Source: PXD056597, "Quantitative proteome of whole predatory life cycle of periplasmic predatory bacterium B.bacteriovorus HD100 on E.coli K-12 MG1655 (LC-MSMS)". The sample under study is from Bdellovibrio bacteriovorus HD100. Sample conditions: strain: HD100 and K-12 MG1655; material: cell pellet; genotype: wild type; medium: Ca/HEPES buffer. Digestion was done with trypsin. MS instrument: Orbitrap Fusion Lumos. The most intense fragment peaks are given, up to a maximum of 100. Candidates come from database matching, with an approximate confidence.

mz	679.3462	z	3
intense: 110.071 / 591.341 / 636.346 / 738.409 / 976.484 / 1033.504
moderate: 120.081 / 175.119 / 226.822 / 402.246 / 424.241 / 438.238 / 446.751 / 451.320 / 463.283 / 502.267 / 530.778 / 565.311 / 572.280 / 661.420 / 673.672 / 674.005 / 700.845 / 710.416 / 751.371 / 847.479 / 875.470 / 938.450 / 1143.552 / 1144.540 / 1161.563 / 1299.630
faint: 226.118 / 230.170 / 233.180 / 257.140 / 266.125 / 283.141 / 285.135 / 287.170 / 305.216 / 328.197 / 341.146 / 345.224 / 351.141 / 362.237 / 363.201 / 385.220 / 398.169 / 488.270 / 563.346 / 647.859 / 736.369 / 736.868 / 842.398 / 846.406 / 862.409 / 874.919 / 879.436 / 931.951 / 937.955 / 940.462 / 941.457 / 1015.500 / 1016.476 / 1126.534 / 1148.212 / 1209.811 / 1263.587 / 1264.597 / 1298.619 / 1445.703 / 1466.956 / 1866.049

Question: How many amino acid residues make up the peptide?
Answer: It has 16 residues.

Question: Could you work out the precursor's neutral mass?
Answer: The neutral mass is 2035.017 Da, from (m/z − 1.00728) × 3.

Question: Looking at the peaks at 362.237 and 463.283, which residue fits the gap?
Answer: Delta = 101.046; match: threonine (T) (residue mass 101.048).

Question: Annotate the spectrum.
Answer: H immonium (110.071), F immonium (120.081), y1 (175.119), PQ internal (226.118), FH-CO internal (257.140), HQ internal (266.125), QGP internal (283.141), FH internal (285.135), intact tag (305.216), y3-NH3 (328.197), PQD internal (341.146), y3 (345.224), b1 (362.237), y4-NH3 (385.220), GPQD internal (398.169), y4 (402.246), b5++ (438.238), b2 (463.283), b6++ (502.267), b7++ (530.778), a3 (563.346), y5 (565.311), y11-H2O++ (572.280), b3 (591.341), y6 (636.346), prec-NH3+++ (673.672), prec-NH3+++ isotope (674.005), b10++ (700.845), a4 (710.416), b11++ (736.369), b11++ isotope (736.868), b4 (738.409), y7 (751.371), b13++ (846.406), a5 (847.479), y8-NH3 (862.409), b14++ (874.919), b5 (875.470), y8 (879.436), y9 (976.484), y10-H2O (1015.500), y10-NH3 (1016.476), y10 (1033.504), y11-H2O (1143.552), y11-NH3 (1144.540), y11 (1161.563), y12 (1298.619), y12 isotope (1299.630), y13 (1445.703)

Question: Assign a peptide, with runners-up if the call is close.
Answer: [+304.2071]-GTQFHQGPQDAYGGIR
Confidence in the match: very strong

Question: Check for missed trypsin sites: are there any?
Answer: No missed sites.

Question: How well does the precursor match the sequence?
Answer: Theory gives m/z 679.3472; the error is then -1.4 ppm.

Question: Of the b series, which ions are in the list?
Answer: b1, b2, b3, b4, b5, b6, b7, b10, b11, b13 and b14.

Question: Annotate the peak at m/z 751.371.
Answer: The ion y7 accounts for m/z 751.371: the last 7 residues (DAYGGIR), charge 1+.